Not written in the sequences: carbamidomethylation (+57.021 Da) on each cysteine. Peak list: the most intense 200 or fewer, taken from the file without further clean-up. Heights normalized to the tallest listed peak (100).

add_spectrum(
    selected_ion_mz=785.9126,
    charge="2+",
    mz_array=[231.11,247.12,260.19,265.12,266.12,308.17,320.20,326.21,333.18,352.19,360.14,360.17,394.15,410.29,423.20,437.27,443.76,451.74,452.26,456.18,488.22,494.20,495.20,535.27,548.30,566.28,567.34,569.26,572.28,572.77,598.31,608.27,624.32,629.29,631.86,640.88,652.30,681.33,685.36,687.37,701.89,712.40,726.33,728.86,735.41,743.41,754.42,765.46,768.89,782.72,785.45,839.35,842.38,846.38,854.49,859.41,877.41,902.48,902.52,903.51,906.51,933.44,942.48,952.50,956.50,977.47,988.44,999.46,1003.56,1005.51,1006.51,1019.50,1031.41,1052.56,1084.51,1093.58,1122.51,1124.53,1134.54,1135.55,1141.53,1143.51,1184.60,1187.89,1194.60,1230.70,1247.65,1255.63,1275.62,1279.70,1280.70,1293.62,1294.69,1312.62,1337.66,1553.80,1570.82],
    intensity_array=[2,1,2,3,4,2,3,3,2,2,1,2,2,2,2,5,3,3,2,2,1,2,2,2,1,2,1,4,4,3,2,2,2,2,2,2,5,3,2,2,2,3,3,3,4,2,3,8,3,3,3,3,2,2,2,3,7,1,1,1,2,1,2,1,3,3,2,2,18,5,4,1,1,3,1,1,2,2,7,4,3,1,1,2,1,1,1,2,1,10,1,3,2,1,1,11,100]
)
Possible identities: {"[Gln->pyro-Glu]-QIVLEKEETEELK": "high, 90%"}
PTMs: cyclisation to pyroglutamate on the N-terminus
Theoretical neutral mass: 1569.8138 Da
Mass error: -2.0 ppm
Intensity explained: 41%
Bonds covered: 6 of 12
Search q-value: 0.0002
From protein: X-ray repair cross-complementing protein 6 (Xrcc6, P23475)
Protein positions: 324-336
Order not fixed by the main ion series: Q1-V3, T9-E11, L12-K13
Interpreted peaks: 260.19 [y2] | 437.27 [b4] | 548.30 [b5-H2O] | 624.32 [y10^2] | 859.41 [y7-H2O] | 877.41 [y7] | 952.50 [b8] | 1005.51 [y8] | 1006.51 [y8+i] | 1134.54 [y9] | 1135.55 [y9+i] | 1247.65 [y10] | 1293.62 [b11-H2O] | 1570.82 [p]

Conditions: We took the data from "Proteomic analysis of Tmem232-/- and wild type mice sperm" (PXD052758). Sample: Mus musculus. Sample conditions: material: sperm from caudal epididymis; time: 8 weeks old; multiplexed genotypes: Tmem232 knockout and wild type. Digested with trypsin. Instrument | timsTOF Pro. Note that fragments of known charge are reported as if singly charged.